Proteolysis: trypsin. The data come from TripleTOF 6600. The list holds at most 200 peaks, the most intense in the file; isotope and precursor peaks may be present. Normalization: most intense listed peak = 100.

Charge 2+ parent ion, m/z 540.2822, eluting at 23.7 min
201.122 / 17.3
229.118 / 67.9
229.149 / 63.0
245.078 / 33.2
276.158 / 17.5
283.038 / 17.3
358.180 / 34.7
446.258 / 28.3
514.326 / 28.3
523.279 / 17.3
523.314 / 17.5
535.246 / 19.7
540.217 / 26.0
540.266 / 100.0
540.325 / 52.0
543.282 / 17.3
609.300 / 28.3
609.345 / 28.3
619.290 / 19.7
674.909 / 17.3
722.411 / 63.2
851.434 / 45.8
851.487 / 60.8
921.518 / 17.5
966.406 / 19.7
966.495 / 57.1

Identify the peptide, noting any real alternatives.
* IDELYGLEK | very high

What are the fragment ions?
b2	229.118
y6	722.411
y8	966.495
y7	851.434
int(DE)	245.078
y5	609.345
y4	446.258
y2	276.158
a2	201.122

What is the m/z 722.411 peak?
The annotation at m/z 722.411 is y6, which stands for the last 6 residues (LYGLEK), charge 1+.

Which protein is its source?
TROVE domain-containing protein (T265_00630, A0A075A2B9), residues 904 to 912; it is shared, with other genes numbering 1.